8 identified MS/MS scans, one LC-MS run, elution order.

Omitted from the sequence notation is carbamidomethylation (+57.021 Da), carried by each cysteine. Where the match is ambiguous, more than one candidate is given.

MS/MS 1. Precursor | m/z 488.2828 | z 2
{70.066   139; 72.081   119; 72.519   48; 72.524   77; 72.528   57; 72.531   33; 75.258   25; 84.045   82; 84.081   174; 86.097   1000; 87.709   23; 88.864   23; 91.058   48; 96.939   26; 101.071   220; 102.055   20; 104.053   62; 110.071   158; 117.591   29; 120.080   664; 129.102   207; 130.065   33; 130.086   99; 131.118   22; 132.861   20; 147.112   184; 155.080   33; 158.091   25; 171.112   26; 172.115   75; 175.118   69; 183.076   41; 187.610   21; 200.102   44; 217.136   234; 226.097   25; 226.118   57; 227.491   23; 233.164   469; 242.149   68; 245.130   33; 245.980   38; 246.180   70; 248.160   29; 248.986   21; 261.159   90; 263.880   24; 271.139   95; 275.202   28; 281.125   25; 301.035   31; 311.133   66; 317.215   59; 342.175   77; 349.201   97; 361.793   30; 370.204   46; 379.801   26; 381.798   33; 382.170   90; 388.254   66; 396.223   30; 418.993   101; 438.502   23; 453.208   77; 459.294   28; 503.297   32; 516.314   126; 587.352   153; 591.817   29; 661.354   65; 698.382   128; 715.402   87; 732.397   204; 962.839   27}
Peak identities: 147.112 = y1 | 246.180 = y2 | 317.215 = y3 | 388.254 = y4 | 459.294 = y5 | 516.314 = y6 | 587.352 = y7 | 715.402 = y8 | 261.159 = b2 | 129.102 = y1-18 | 130.086 = y1-17 | 698.382 = y8-17 | 233.164 = a2 | 171.112 = internal AV | 200.102 = internal QA | 242.149 = internal LQ | 271.139 = internal AGAA | 370.204 = internal LQAG | 72.081 = immonium V | 84.045 = immonium Q-17 | 84.081 = immonium K-17 | 86.097 = immonium L/I | 101.071 = immonium Q | 120.080 = immonium F
Peptide: FLQAGAAAVK (99%)
Calculated monoisotopic mass: 974.5549 Da
Precursor error: -4.0 ppm
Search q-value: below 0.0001

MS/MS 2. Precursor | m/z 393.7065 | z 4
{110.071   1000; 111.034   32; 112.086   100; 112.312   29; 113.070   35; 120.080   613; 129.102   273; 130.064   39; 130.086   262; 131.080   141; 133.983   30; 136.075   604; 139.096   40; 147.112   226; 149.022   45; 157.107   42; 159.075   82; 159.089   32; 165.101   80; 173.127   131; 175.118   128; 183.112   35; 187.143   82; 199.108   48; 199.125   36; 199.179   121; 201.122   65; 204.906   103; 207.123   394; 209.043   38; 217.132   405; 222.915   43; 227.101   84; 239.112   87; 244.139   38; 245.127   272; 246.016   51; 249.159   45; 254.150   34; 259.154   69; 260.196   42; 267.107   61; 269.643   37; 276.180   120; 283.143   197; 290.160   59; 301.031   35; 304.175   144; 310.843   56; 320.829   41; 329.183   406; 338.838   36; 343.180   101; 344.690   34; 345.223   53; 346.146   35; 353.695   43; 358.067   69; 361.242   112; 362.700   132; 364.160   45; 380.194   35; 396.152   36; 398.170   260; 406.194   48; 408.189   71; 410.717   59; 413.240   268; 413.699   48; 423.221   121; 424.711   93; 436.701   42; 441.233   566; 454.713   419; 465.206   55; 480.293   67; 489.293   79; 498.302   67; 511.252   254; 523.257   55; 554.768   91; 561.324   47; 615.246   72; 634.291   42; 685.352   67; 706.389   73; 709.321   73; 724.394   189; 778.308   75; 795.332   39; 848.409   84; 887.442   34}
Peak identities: 147.112 = y1 | 260.196 = y2 | 361.242 = y3 | 498.302 = y4 | 724.394 = y6 | 362.700 = y6^2 | 304.175 = b2 | 441.233 = b3 | 269.643 = b4^2 | 685.352 = b5 | 343.180 = b5^2 | 848.409 = b6 | 424.711 = b6^2 | 129.102 = y1-18 | 130.086 = y1-17 | 480.293 = y4-18 | 706.389 = y6-18 | 353.695 = y6-18^2 | 423.221 = b3-18 | 276.180 = a2 | 413.240 = a3 | 199.108 = internal PE-28 | 217.132 = internal PF-28 | 227.101 = internal PE | 239.112 = internal HT | 245.127 = internal PF | 267.107 = internal EH | 346.146 = internal PEH-18 | 364.160 = internal PEH | 408.189 = internal PFY | 465.206 = internal PEHT | 110.071 = immonium H | 112.086 = immonium R-17 | 120.080 = immonium F | 136.075 = immonium Y
Peptide: RFHPFYPEHTLK (99%)
Calculated monoisotopic mass: 1570.8045 Da
Precursor error: -4.8 ppm
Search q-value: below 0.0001

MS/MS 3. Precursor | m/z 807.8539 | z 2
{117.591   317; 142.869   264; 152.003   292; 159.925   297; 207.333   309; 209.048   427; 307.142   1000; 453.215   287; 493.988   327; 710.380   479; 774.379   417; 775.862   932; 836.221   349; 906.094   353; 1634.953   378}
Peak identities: 307.142 = y2 | 774.379 = b6 | 453.215 = b7^2 | 710.380 = b6-64 | 775.862 = prec-64^2
Peptide: M[+15.9949]REIIDMACTACK (90%)
Calculated monoisotopic mass: 1613.7034 Da
Precursor error: -6.3 ppm
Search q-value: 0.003

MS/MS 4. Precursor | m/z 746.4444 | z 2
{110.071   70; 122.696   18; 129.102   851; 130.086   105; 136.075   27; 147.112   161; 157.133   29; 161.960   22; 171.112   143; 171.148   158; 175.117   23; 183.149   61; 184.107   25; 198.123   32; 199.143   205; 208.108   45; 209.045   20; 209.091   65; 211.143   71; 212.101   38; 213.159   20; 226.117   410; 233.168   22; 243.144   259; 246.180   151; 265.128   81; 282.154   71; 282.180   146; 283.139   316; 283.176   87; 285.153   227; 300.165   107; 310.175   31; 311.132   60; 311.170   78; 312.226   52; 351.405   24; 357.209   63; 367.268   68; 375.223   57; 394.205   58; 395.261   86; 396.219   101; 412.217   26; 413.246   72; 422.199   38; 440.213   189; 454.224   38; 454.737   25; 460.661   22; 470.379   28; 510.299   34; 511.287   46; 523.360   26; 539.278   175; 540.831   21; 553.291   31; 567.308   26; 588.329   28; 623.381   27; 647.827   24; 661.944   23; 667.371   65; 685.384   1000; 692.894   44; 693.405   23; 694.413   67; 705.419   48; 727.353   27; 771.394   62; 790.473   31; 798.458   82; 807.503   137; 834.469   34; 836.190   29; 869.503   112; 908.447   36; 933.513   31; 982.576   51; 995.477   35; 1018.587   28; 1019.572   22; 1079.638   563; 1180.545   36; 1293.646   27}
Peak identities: 147.112 = y1 | 246.180 = y2 | 375.223 = y3 | 588.329 = y6 | 685.384 = y7 | 798.458 = y8 | 869.503 = y9 | 982.576 = y10 | 1079.638 = y11 | 171.112 = b2 | 285.153 = b3 | 413.246 = b4 | 510.299 = b5 | 623.381 = b6 | 694.413 = b7 | 807.503 = b8 | 1018.587 = b11 | 129.102 = y1-18 | 130.086 = y1-17 | 357.209 = y3-18 | 667.371 = y7-18 | 396.219 = b4-17 | 790.473 = b8-17 | 183.149 = internal PI-28 | 211.143 = internal PI | 212.101 = internal PGG | 243.144 = internal NK | 282.180 = internal PIA | 300.165 = internal GNK | 311.170 = internal PGGV | 395.261 = internal PIAI | 440.213 = internal PGGVE | 539.278 = internal PGGVEV
Peptide: IGNKPIAIPGGVEVK (99%)
Calculated monoisotopic mass: 1490.8821 Da
Precursor error: -5.2 ppm
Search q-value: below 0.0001
Probably mixed in: VVLANSHGFIGSYK (2+, m/z 746.40): 199.143 = b2 | 310.175 = y2 | 312.226 = b3 | 454.224 = y4 | 567.308 = y5 | 771.394 = y7 | 1293.646 = y12

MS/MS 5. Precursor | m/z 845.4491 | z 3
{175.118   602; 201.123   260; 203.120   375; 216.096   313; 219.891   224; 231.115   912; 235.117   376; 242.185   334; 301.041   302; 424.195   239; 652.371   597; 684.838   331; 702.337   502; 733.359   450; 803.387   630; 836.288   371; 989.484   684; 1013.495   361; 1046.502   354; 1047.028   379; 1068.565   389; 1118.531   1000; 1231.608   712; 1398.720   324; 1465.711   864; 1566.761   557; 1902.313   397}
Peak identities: 175.118 = y1 | 702.337 = y6 | 803.387 = y7 | 989.484 = y9 | 1118.531 = y10 | 1231.608 = y11 | 684.838 = y12^2 | 1465.711 = y13 | 733.359 = y13^2 | 1566.761 = y14 | 242.185 = b2 | 652.371 = b13^2 | 201.123 = internal LS | 216.096 = internal SAG | 235.117 = internal PH
Peptide: KLSAGAIDIVTPHIESVTPTEAER (90%)
Calculated monoisotopic mass: 2533.3388 Da
Precursor error: -5.2 ppm
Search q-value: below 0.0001

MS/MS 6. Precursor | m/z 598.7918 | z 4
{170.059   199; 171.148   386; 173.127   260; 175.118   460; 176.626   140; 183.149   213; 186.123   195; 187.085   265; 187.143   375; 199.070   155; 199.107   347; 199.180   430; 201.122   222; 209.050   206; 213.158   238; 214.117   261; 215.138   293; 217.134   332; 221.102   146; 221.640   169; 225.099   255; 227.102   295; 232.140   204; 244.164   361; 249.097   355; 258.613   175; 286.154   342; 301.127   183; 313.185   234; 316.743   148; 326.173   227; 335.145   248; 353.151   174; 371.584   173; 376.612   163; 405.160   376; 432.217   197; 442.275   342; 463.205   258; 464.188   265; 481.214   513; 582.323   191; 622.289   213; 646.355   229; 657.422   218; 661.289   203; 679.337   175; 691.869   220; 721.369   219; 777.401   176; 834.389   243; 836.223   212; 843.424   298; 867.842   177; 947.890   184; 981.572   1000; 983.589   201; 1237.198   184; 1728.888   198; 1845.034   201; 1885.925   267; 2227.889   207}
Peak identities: 175.118 = y1 | 232.140 = y2 | 442.275 = y4 | 221.640 = y4^2 | 981.572 = y9 | 721.369 = y12^2 | 843.424 = y14^2 | 353.151 = b3 | 481.214 = b4 | 249.097 = b2-17 | 335.145 = b3-18 | 463.205 = b4-18 | 464.188 = b4-17 | 405.160 = internal PFC
Peptide: QHSQPEPFCYHPDLLTPLGR (90%)
Calculated monoisotopic mass: 2391.1430 Da
Precursor error: -2.0 ppm
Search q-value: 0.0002

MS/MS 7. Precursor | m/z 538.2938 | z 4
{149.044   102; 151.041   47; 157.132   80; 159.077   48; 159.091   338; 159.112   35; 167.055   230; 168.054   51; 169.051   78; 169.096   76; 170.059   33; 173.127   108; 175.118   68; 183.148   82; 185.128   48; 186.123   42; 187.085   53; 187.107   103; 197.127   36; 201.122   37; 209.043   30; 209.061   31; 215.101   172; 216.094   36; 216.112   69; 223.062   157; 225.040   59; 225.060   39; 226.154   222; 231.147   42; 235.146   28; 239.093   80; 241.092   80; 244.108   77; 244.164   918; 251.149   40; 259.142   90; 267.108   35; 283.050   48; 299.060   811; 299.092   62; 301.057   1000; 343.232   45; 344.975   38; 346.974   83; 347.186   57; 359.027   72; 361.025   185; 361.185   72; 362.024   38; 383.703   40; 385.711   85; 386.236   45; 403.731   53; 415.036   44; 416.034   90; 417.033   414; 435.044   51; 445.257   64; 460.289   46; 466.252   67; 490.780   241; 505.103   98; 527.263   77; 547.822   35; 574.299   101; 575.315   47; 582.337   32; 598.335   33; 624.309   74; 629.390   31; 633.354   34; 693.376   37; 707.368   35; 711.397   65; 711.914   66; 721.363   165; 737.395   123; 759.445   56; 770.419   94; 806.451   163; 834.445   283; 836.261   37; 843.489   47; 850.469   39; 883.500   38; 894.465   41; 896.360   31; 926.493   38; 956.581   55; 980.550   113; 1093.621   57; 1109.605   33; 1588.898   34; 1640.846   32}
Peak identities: 244.164 = y2 | 343.232 = y3 | 629.390 = y6 | 843.489 = y8 | 956.581 = y9 | 1093.621 = y10 | 711.397 = y13^2 | 215.101 = b2 | 226.154 = y2-18 | 187.107 = a2 | 159.091 = immonium W
Peptide: VDAGWTVTNIHLDVTGKVPK (90%)
Calculated monoisotopic mass: 2149.1532 Da
Precursor error: -3.3 ppm
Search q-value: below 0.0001

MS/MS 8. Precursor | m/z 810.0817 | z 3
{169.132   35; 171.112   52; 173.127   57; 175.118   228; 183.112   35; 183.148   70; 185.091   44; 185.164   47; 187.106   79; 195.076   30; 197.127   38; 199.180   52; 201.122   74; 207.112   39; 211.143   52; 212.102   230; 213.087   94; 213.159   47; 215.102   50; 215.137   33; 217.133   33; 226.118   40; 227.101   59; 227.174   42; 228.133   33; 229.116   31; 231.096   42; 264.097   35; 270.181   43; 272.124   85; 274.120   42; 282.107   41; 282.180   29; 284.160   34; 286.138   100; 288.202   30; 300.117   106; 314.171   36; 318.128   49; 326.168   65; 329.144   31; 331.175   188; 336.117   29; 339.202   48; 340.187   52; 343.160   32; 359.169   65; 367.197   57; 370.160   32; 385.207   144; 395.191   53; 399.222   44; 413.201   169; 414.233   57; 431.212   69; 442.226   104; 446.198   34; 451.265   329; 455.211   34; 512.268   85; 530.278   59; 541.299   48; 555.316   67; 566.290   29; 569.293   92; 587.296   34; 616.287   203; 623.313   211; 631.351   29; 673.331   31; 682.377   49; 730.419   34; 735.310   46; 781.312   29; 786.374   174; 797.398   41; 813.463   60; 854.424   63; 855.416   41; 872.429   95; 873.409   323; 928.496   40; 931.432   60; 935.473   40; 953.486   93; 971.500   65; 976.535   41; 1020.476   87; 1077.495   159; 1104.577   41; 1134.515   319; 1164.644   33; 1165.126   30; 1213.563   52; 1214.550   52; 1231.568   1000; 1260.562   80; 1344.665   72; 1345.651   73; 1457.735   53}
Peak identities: 175.118 = y1 | 288.202 = y2 | 451.265 = y3 | 566.290 = y4 | 623.313 = y5 | 786.374 = y6 | 873.409 = y7 | 1020.476 = y8 | 1077.495 = y9 | 1134.515 = y10 | 1231.568 = y11 | 616.287 = y11^2 | 1344.665 = y12 | 1457.735 = y13 | 231.096 = b2 | 318.128 = b3 | 431.212 = b4 | 530.278 = b5 | 587.296 = b6 | 872.429 = b9 | 971.500 = b10 | 1213.563 = y11-18 | 1214.550 = y11-17 | 213.087 = b2-18 | 300.117 = b3-18 | 413.201 = b4-18 | 512.268 = b5-18 | 569.293 = b6-18 | 682.377 = b7-18 | 797.398 = b8-18 | 854.424 = b9-18 | 953.486 = b10-18 | 171.112 = internal GL | 173.127 = internal SL-28 | 183.112 = internal SL-18 | 183.148 = internal LP-28 | 185.164 = internal LV-28 | 199.180 = internal IL-28 | 201.122 = internal SL | 211.143 = internal LP | 212.102 = internal PGG | 213.159 = internal LV | 227.174 = internal IL | 229.116 = internal LD | 270.181 = internal LVG | 272.124 = internal DGV | 286.138 = internal GLD | 336.117 = internal YGD | 343.160 = internal GLDG | 359.169 = internal PGGF | 385.207 = internal VGLD | 446.198 = internal PGGFS
Peptide: ETSLVGLDGVILPGGFSYGDYLR (99%)
Calculated monoisotopic mass: 2427.2322 Da
Precursor error: -3.7 ppm
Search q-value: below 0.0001

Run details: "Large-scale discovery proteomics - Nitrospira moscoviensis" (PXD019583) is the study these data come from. Source organism: Nitrospira moscoviensis. Experimental condition: run type: fraction series; strain: M-1; genome: NZ_CP011801.1; material: cells; medium: NOB mineral salts medium with nitrite; setting: membrane bioreactor, steady state; extract: soluble protein fraction, high pH reversed-phase fractionated; fraction: high pH fraction 6. The protease here was trypsin. Analysis was carried out on Q Exactive.